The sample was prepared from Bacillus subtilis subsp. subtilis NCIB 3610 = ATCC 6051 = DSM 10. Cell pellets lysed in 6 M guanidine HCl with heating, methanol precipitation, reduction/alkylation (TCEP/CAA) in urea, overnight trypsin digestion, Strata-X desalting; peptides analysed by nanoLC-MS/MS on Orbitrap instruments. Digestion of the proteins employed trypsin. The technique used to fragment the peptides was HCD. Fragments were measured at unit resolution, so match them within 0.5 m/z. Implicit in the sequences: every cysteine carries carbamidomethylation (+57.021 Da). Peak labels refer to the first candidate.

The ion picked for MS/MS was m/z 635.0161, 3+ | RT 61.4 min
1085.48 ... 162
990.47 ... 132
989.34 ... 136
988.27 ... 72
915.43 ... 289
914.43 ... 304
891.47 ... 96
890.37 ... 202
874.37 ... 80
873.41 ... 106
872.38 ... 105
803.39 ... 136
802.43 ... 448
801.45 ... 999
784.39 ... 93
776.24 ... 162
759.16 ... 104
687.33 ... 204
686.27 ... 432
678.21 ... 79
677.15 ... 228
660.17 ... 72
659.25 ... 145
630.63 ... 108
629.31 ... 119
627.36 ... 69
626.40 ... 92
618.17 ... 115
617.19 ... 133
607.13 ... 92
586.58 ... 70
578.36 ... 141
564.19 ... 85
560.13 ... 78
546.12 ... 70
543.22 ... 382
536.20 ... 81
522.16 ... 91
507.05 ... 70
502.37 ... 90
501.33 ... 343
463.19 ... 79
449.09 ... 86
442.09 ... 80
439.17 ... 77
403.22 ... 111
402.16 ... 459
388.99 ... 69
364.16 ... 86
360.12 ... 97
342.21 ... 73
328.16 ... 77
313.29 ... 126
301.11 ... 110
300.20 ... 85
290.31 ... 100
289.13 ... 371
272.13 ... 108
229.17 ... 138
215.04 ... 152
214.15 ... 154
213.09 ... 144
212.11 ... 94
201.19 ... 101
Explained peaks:
- 214.15: y(2)-H2O
- 272.13: y(3)-NH3
- 289.13: y(3)
- 360.12: b(3)-H2O
- 402.16: y(4)
- 403.22: y(4) M+1
- 449.09: b(4)
- 501.33: y(5)
- 502.37: y(5) M+1
- 507.05: y(10)++
- 560.13: b(5)-H2O
- 564.19: y(11)++
- 578.36: b(5)
- 629.31: y(6)
- 659.25: b(6)-H2O
- 660.17: b(6)-H2O M+1
- 677.15: b(6)
- 678.21: b(6) M+1
- 686.27: y(7)
- 687.33: y(7) M+1
- 776.24: b(7)
- 784.39: y(8)-NH3
- 801.45: y(8)
- 802.43: y(8) M+1
- 872.38: b(8)-H2O
- 873.41: b(8)-NH3
- 890.37: b(8)
- 891.47: b(8) M+1
- 914.43: y(9)
- 989.34: b(9)
Hits:
1) LTYAEVVNVIDGQVLGGR (confident)
Elemental formula: C84H139N23O27
Mass error: +2.8 ppm
Bond coverage: 12 of 17
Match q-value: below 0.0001
From protein: Uncharacterized protein YtoI (ytoI, O34921)
Measured neutral mass: 1902.026 Da